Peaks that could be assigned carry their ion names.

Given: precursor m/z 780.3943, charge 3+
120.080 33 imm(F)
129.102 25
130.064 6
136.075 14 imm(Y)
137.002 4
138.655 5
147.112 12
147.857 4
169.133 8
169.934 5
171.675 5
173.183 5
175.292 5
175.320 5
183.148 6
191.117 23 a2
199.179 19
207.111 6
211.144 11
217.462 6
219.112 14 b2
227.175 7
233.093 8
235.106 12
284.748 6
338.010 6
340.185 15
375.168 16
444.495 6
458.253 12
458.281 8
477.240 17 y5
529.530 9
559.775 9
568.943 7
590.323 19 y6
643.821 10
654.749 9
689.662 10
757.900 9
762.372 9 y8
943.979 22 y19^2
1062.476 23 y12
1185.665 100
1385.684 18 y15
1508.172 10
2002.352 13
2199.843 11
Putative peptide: FAAYEMLKPIIGGADGDIGTSGR, strong, 90%
Elemental formula: C103H163N27O33S
Monoisotopic mass: 2338.1627 Da
Explained intensity: 31%
Backbone bonds with an ion: 7 of 22
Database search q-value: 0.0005
Measured neutral mass: 2338.161 Da
Order taken from the database: F1-A2, A3-Y4, E5-K8, P9-I11, G12-D15, G16-D17, G19-R23

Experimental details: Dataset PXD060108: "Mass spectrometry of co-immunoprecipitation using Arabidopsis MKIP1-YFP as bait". Source organism: Arabidopsis thaliana. Enzyme used for proteolysis: trypsin. Source instrument: Q Exactive. Fragment m/z values are singly charged equivalents where a charge could be assigned, and as recorded otherwise.